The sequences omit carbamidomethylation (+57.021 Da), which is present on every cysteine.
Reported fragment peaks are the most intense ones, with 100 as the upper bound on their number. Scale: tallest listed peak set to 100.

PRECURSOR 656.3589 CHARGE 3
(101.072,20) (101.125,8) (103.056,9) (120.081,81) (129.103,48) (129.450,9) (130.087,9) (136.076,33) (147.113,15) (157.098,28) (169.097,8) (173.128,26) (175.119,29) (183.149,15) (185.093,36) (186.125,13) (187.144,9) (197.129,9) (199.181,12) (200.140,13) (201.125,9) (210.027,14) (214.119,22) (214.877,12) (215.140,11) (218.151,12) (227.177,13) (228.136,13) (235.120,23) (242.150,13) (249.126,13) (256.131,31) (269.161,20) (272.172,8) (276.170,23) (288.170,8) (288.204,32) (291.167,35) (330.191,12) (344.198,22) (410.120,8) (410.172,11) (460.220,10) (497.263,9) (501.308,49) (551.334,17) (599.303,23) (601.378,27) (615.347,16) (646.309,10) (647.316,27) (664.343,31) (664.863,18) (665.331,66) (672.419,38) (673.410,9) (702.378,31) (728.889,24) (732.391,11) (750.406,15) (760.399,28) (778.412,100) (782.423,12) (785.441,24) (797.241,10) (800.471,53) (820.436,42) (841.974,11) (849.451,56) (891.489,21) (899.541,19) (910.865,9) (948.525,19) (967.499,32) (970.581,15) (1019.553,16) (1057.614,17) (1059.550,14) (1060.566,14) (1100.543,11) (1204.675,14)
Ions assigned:
mz,ion
147.113,y1 +K
291.167,y3 +SG
501.308,y5 +PI
615.347,y6 +N
702.378,y7 +S
849.451,y8 +F
948.525,y9 +V
235.120,b2 +HP
665.331,b6
778.412,b7 +I
891.489,b8 +L
1019.553,b9 +Q
782.423,b14(2+)
129.103,y1-H2O
130.087,y1-NH3
186.125,y2-H2O
242.150,y5-H2O(2+)
1059.550,y10-NH3
647.316,b6-H2O
760.399,b7-H2O
101.072,imm. Q
120.081,imm. F
Proposed sequence: HPVTSE[Methyl]ILQVFSNPISGK (favoured)

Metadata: The sample material stems from Dreissena rostriformis bugensis. Protease for the digest: trypsin. Measured on Q Exactive HF-X.